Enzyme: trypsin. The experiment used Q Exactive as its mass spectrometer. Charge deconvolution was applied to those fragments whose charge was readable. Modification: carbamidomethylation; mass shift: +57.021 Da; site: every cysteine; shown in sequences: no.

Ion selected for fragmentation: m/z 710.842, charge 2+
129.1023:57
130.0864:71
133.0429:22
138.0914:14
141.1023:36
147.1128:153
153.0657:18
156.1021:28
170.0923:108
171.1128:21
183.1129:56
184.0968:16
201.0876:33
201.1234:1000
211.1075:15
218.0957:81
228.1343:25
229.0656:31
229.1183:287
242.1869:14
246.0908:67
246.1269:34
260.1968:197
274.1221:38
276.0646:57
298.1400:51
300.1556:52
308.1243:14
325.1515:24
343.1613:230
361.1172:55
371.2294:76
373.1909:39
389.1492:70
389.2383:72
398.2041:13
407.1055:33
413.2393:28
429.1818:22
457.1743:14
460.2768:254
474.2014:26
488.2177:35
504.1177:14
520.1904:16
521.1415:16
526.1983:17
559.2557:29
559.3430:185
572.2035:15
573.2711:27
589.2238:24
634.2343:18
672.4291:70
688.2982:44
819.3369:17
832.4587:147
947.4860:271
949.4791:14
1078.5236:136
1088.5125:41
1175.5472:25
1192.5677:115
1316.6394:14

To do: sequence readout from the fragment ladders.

The uncharged mass of the precursor at m/z 710.842 (2+) is 1419.669 Da.

y series, read from the C-terminus, beginning at water plus a proton (19.018):
y1 147.1128: +128.0950 = K
y2 260.1968: +113.0840 = L/I
y3 389.2383: +129.0415 = E
y4 460.2768: +71.0385 = A
y5 559.3430: +99.0662 = V
y6 672.4291: +113.0861 = L/I
y7 832.4587: +160.0296 = C(+57.02)
y8 947.4860: +115.0273 = D
y9 1078.5236: +131.0376 = M
y10 1192.5677: +114.0441 = N
MH+ minus the last y ion: 228.11 = tentatively D + L/I, or E + V, or M + P, order unknown

b ions: N-terminus first, starting mass one proton (1.007):
b2 229.1183: +228.1110 = tentatively D + L/I, or E + V, or M + P, order unknown
b3 343.1613: +114.0430 = N
b4 474.2014: +131.0401 = M
b5 589.2238: +115.0224 = D

From these steps alone: [gap 228.1110]NMDCLVAELK. I and L are not distinguished.

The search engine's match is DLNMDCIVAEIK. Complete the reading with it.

Gap 228.1110 -> DL (228.111)
Total: 1419.674 Da calculated, 1419.669 Da from the precursor.

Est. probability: 99%
Matched peaks: y1 (147.1128), y2 (260.1968), y3 (389.2383), y4 (460.2768), y5 (559.3430), y6 (672.4291), y7 (832.4587), y8 (947.4860), y9 (1078.5236), y10 (1192.5677), b2 (229.1183), b3 (343.1613), b4 (474.2014), b5 (589.2238), y1-18 (129.1023), y1-17 (130.0864), y2-18 (242.1869), y3-18 (371.2294), y10-17 (1175.5472), b2-18 (211.1075), b3-18 (325.1515), b4-17 (457.1743), b5-17 (572.2035), a2 (201.1234), int(VA) (171.1128), int(AE) (201.0876), int(NM-28) (218.0957), int(LN) (228.1343), int(NM) (246.0908), int(CI-28) (246.1269), int(CI) (274.1221), int(DC) (276.0646), int(VAE) (300.1556), int(NMD) (361.1172), int(CIV) (373.1909), int(DCI) (389.1492), int(MDC) (407.1055), int(IVAE) (413.2393), int(DCIV) (488.2177), int(MDCI) (520.1904), imm C(cam) (133.0429)